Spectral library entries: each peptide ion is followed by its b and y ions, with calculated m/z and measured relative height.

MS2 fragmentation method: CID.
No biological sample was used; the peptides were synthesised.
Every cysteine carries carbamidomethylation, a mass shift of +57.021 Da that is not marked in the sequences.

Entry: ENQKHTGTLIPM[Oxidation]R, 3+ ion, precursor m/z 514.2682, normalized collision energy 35
175.119 5 y1+
210.107 2 y3++
244.093 2 b2+
319.156 1 b5++
322.154 1 y2+
323.191 2 y5++
369.680 2 b6++
372.151 4 b3+
398.191 2 b7++
402.226 3 y7++
419.207 32 y3+
452.750 6 y8++
500.246 11 b4+
505.257 100 b9++
532.291 9 y4+
561.799 6 b10++
585.327 5 y10++
610.325 2 b11++
637.305 3 b5+
645.375 10 y5+
649.356 5 y11++
706.377 13 y12++
738.353 1 b6+
746.423 3 y6+
795.374 1 b7+
803.444 4 y7+
896.422 1 b8+
904.492 1 y8+
1009.506 1 b9+
1122.590 1 b10+
1169.646 1 y10+

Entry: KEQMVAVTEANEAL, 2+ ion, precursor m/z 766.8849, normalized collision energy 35
258.145 1 b2+
332.182 1 y3+
386.203 4 b3+
444.236 1 b8++
446.225 3 y4+
517.244 10 b4+
517.262 10 y5+
544.276 1 b10++
601.298 3 b11++
616.312 61 b5+
646.304 11 y6+
665.819 38 b12++
687.349 29 b6+
701.338 30 b13++
747.352 67 y7+
786.418 100 b7+
846.420 14 y8+
887.466 18 b8+
917.457 27 y9+
1016.508 20 b9+
1016.526 20 y10+
1087.545 12 b10+
1147.566 2 y11+
1201.588 5 b11+
1275.625 1 y12+
1330.631 5 b12+
1401.668 1 b13+
1404.667 1 y13+

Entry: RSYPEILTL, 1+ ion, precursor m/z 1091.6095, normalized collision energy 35
346.234 1 y3+
407.204 8 b3+
459.318 5 y4+
504.257 3 b4+
588.360 17 y5+
633.299 100 b5+
685.413 14 y6+
746.383 12 b6+
848.476 13 y7+
859.467 23 b7+
935.508 3 y8+
960.515 44 b8+

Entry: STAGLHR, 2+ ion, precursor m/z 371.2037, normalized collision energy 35
175.119 18 y1+
189.087 28 b2+
260.124 2 b3+
277.164 88 y5++
284.148 1 b6++
312.178 27 y2+
317.146 5 b4+
327.688 21 y6++
425.262 13 y3+
430.230 3 b5+
482.283 64 y4+
553.320 100 y5+
567.289 9 b6+
654.368 1 y6+

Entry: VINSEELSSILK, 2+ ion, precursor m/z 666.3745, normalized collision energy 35
213.160 14 b2+
260.197 9 y2+
327.203 10 b3+
330.718 1 y6++
373.281 5 y3+
395.239 1 y7++
414.235 5 b4+
459.761 1 y8++
460.313 34 y4+
503.277 1 y9++
543.277 14 b5+
547.345 39 y5+
560.298 23 y10++
616.840 12 y11++
660.429 4 y6+
672.320 5 b6+
785.404 11 b7+
789.472 47 y7+
872.436 10 b8+
918.514 22 y8+
959.468 2 b9+
1005.546 30 y9+
1072.552 3 b10+
1119.589 100 y10+
1185.636 8 b11+
1232.673 1 y11+

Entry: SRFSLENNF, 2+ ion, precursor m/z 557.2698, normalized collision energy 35
166.086 7 y1+
244.140 13 b2+
280.129 12 y2+
296.166 1 b5++
360.687 1 b6++
391.209 7 b3+
394.172 24 y3+
417.709 3 b7++
474.730 100 b8++
478.241 11 b4+
513.754 2 y8++
523.215 21 y4+
591.325 38 b5+
636.299 7 y5+
720.367 46 b6+
723.331 4 y6+
834.410 25 b7+
870.399 17 y7+
948.453 30 b8+

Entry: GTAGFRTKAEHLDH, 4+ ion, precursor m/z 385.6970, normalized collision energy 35
136.055 1 y2++
156.077 2 y1+
159.076 3 b2+
174.420 1 y4+++
192.598 1 y3++
217.435 1 y5+++
230.114 1 b3+
241.114 1 y6+++
261.127 1 y4++
271.104 1 y2+
273.821 1 b8+++
287.135 1 b4+
295.656 1 b6++
297.500 1 b9+++
325.648 1 y5++
346.180 1 b7++
361.167 1 y6++
384.188 1 y3+
386.200 1 b11+++
410.227 1 b8++
418.551 2 y10+++
423.895 1 b12+++
425.214 1 y7++
434.203 1 b5+
437.558 18 y11+++
445.746 1 b9++
461.237 100 y12+++
475.738 1 y8++
494.920 1 y13+++
510.267 1 b10++
521.247 1 y4+
578.797 1 b11++
590.305 1 b6+
627.323 1 y10++
650.289 1 y5+
655.834 1 y11++
691.352 1 b7+
721.326 1 y6+
819.447 1 b8+
950.469 1 y8+
1019.527 1 b10+

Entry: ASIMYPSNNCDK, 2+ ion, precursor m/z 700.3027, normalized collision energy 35
262.140 1 y2+
272.160 3 b3+
369.148 1 y6++
403.201 6 b4+
417.674 3 y7++
422.170 1 y3+
499.206 3 y8++
536.213 2 y4+
564.726 4 y9++
566.264 16 b5+
621.268 7 y10++
650.256 1 y5+
663.317 2 b6+
664.784 1 y11++
737.288 3 y6+
750.349 1 b7+
834.341 100 y7+
864.392 1 b8+
978.435 1 b9+
997.404 33 y8+
1128.445 10 y9+
1138.466 1 b10+
1241.529 1 y10+
1253.493 1 b11+
1328.561 1 y11+

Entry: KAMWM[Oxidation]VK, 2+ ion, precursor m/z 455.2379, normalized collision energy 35
147.113 52 y1+
200.139 4 b2+
246.181 11 y2+
259.133 6 b4++
290.152 2 y4++
331.180 22 b3+
332.651 7 b5++
355.672 8 y5++
382.185 31 b6++
391.190 9 y6++
393.217 60 y3+
517.259 51 b4+
579.296 16 y4+
664.295 12 b5+
710.336 45 y5+
763.363 69 b6+
781.374 100 y6+

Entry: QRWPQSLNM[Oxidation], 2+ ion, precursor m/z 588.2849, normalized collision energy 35
166.053 5 y1+
280.096 84 y2+
285.167 35 b2+
392.198 3 b6++
393.180 21 y3+
448.741 6 b7++
471.246 100 b3+
480.212 60 y4+
505.762 31 b8++
524.256 14 y8++
568.299 9 b4+
608.271 5 y5+
696.358 59 b5+
705.324 82 y6+
783.390 20 b6+
891.403 67 y7+
896.474 99 b7+
1010.517 66 b8+
1047.504 2 y8+

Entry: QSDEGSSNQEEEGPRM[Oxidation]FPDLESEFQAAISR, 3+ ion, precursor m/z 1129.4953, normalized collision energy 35
323.188 1 y6++
331.125 1 b3+
375.235 2 y3+
446.272 6 y4+
460.167 1 b4+
461.243 1 y8++
517.189 13 b5+
517.309 13 y5+
569.280 6 y10++
604.221 3 b6+
645.368 7 y6+
683.336 2 y12++
691.253 1 b7+
731.862 11 y13++
792.436 17 y7+
805.296 5 b8+
805.396 5 y14++
889.350 3 b16++
921.479 10 y8+
933.354 2 b9+
956.965 5 y16++
962.884 9 b17++
1008.511 36 y9+
1011.411 4 b18++
1034.002 100 y18++
1062.397 6 b10+
1068.924 8 b19++
1098.523 47 y19++
1137.553 15 y10+
1163.044 14 y20++
1189.988 7 b21++
1191.440 6 b11+
1227.566 35 y21++
1233.504 3 b22++
1250.638 36 y11+
1291.595 17 y22++
1298.025 4 b23++
1320.482 7 b12+
1348.616 28 y23++
1365.664 7 y12+
1371.559 4 b24++
1377.504 4 b13+
1392.132 34 y24++
1435.588 7 b25++
1435.649 7 y25++
1462.717 48 y13+
1471.107 5 b26++
1474.556 2 b14+
1506.625 4 b27++
1528.681 21 y27++
1563.167 13 b28++
1586.194 6 y28++
1606.683 3 b29++
1609.786 5 y14+
1629.710 5 y29++
1756.821 1 y15+
1777.693 1 b16+
1912.922 1 y16+
1924.761 1 b17+

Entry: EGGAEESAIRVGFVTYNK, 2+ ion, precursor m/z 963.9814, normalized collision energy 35
424.219 18 y3+
444.173 3 b5+
525.267 100 y4+
550.273 11 b11++
573.215 4 b6+
624.335 26 y5+
634.362 9 y11++
652.318 1 b13++
660.247 11 b7+
731.284 9 b8+
742.399 15 y13++
752.376 5 b15++
771.404 16 y6+
806.920 7 y14++
828.425 28 y7+
833.907 11 b16++
842.439 10 y15++
844.368 8 b9+
870.949 66 y16++
890.929 16 b17++
899.460 81 y17++
927.493 48 y8+
1000.469 28 b10+
1083.595 29 y9+
1099.538 26 b11+
1156.559 8 b12+
1196.679 15 y10+
1267.716 13 y11+
1303.628 7 b13+
1354.748 21 y12+
1402.696 36 b14+
1483.790 11 y13+
1503.744 14 b15+
1666.807 15 b16+
1780.850 7 b17+
1797.913 1 y17+